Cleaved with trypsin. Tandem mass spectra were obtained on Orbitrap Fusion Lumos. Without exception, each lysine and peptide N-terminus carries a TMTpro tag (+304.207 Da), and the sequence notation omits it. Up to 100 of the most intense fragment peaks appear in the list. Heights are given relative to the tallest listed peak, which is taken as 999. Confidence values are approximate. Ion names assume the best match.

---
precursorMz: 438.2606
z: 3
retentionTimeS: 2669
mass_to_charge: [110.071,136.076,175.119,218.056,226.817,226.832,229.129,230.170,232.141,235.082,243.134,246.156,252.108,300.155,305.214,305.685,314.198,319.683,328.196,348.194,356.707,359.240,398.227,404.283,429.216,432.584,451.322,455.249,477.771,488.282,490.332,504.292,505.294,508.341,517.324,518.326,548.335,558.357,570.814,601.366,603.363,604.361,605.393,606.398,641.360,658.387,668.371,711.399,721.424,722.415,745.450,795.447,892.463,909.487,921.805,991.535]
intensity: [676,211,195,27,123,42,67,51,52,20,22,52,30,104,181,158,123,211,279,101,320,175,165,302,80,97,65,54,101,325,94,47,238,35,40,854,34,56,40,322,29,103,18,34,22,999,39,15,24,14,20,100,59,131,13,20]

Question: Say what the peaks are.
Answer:
ion	m/z
imm H	110.071
y1	175.119
y2-NH3	229.129
internal LE	243.134
y2	246.156
internal NH	252.108
internal GLE	300.155
whole tag	305.214
b3-NH3++	319.683
b3++	328.196
b4-NH3++	348.194
b4++	356.707
y3	359.240
y7++	398.227
b1	404.283
prec-NH3+++	432.584
y8++	455.249
b6++	477.771
y4	488.282
a2	490.332
b2	518.326
y5	601.366
y6-NH3	641.360
y6	658.387
y7	795.447
y8-NH3	892.463
y8	909.487

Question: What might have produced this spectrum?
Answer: {"VNHGLELAR": "99%"}

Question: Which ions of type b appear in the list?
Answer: b1, b2, b3, b4 and b6.

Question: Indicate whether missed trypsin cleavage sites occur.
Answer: Zero missed sites.